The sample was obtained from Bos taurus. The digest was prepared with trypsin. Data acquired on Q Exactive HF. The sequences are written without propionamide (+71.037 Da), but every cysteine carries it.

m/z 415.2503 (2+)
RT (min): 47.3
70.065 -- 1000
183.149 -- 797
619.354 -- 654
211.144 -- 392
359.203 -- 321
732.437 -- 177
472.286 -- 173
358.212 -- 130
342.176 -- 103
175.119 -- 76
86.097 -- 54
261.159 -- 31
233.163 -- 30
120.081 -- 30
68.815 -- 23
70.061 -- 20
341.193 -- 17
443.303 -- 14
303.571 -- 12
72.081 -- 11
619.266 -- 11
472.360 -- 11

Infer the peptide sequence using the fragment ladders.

The precursor has m/z 415.2503 and charge 2+, which gives a neutral mass of 828.486 Da.

In the y series, reading runs from the C-terminus and begins at water plus a proton (19.018):
y1 175.119: +156.101 = R
y3 359.203: +184.084 = maybe P + S; order not shown
y4 472.286: +113.083 = L/I
y5 619.354: +147.068 = F
y6 732.437: +113.083 = L/I
Remaining mass between the last y ion and MH+: 97.06 = P

Starting from a proton (1.007), the b series reads from the N-terminus:
b2 211.144: +210.137 = maybe L/I + P; order not shown
b3 358.212: +147.068 = F

Putting the steps together: PLFL<gap 184.084>R. This is not a full sequence. Any L could be I.

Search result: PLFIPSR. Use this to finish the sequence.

184.084 = PS (calculated 184.085)
The peptide's calculated mass is 828.486 Da.

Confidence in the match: almost certain
What each peak is: immonium P 70.065, immonium L/I 86.097, immonium F 120.081, y1 175.119, a2 183.149, b2 211.144, internal-LF-CO 233.163, internal-LF 261.159, y3-H2O 341.193, y3-NH3 342.176, b3 358.212, y3 359.203, y4 472.286, y5 619.354, y6 732.437